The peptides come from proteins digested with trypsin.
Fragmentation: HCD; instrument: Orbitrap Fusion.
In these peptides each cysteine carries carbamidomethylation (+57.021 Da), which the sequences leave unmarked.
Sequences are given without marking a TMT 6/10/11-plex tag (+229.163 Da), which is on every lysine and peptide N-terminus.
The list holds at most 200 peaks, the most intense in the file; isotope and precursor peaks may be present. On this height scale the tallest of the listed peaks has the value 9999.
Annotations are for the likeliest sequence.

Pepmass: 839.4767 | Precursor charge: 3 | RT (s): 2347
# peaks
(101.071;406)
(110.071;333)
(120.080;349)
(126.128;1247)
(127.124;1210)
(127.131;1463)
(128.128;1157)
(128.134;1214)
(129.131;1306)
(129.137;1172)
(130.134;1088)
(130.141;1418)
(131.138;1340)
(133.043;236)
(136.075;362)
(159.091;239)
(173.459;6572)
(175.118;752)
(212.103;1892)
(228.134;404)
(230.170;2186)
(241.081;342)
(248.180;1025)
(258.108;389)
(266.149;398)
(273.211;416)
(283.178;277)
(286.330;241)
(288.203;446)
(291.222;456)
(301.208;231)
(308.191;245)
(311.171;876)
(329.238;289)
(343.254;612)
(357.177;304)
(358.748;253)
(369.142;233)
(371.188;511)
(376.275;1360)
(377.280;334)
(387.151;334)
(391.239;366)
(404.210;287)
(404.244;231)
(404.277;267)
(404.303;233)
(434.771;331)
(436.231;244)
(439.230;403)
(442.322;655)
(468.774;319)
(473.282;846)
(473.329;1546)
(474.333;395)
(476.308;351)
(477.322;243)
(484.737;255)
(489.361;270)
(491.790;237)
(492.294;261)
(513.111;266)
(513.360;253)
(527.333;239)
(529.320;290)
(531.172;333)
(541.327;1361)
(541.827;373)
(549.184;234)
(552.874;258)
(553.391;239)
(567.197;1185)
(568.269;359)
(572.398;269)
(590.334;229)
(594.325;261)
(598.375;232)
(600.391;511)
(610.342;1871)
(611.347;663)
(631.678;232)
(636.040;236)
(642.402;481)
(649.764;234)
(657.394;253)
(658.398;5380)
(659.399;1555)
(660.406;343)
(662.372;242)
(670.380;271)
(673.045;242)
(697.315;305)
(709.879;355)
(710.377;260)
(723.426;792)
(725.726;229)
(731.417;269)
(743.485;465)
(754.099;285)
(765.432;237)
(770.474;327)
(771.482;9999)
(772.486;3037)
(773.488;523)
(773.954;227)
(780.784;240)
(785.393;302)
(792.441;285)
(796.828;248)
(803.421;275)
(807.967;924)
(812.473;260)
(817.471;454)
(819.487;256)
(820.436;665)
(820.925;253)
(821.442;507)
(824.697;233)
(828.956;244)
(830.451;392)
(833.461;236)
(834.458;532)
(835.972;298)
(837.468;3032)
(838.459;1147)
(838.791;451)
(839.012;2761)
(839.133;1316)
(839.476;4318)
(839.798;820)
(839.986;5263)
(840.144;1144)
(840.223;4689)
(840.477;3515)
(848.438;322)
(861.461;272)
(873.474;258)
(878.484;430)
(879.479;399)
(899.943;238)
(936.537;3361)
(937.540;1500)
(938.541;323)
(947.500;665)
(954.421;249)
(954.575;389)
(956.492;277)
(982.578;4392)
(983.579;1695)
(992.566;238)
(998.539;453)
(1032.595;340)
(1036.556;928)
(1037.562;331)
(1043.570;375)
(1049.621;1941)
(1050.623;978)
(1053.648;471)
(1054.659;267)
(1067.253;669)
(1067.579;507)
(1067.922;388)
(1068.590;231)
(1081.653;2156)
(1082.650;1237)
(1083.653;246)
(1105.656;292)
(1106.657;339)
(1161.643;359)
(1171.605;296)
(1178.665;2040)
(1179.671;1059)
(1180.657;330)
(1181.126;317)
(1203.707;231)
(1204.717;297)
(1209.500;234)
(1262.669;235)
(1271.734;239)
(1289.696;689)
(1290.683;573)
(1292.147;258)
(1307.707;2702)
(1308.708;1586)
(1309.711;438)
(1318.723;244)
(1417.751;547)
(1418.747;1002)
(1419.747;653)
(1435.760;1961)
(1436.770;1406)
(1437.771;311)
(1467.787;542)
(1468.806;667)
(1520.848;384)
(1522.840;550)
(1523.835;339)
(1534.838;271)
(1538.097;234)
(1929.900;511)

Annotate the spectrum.
771.482 b5; 658.398 b4; 982.578 b7; 839.476 prec 3+; 936.537 y8; 772.486 b5 iso1; 837.468 y7; 1307.707 y11; 230.170 intact tag; 1081.653 b8; 1178.665 y10; 1435.760 y12; 1049.621 y9; 212.103 int PN; 610.342 y5; 983.579 b7 iso1; 1308.708 y11 iso1; 659.399 b4 iso1; 937.540 y8 iso1; 127.131 reporter; 130.141 reporter; 1436.770 y12 iso1; 131.138 reporter; 129.131 reporter; 126.128 reporter; 1082.650 b8 iso1; 128.134 reporter; 127.124 reporter; 129.137 reporter; 128.128 reporter; 130.134 reporter; 1179.671 y10 iso1; 1418.747 y12-NH3; 1050.623 y9 iso1; 311.171 int PNV; 473.282 y4; 723.426 y6; 175.118 y1; 1289.696 y11-H2O; 820.436 y7-NH3; 611.347 y5 iso1; 442.322 b2; 1419.747 y12-NH3 iso1; 343.254 b1; 1290.683 y11-NH3; 1417.751 y12-H2O; 1467.787 b11; 773.488 b5 iso2; 821.442 y7-NH3 iso1; 1053.648 a8; 743.485 a5; 288.203 y2; 1309.711 y11 iso2; 101.071 imm Q; 228.134 int VQ; 439.230 int PNVQ; 258.108 int QE; 568.269 int PNVQE; 1161.643 y10-NH3; 709.879 y12-NH3 2+; 660.406 b4 iso2; 1032.595 y9-NH3; 387.151 int QEE; 110.071 imm H; 938.541 y8 iso2; 468.774 y8 2+; 1437.771 y12 iso2; 697.315 int PNVQEE; 357.177 int VQE; 1534.838 y13; 1054.659 a8 iso1; 710.377 y12-NH3 2+ iso1; 873.474 y15 2+; 1083.653 b8 iso2; 436.231 int IHNA; 833.461 prec-H2O 3+; 369.142 int QEE-H2O

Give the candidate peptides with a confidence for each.
LVTDLPNVQEEIVNIHNALR
How sure: 99%
Could also be: none

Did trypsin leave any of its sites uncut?
There are none.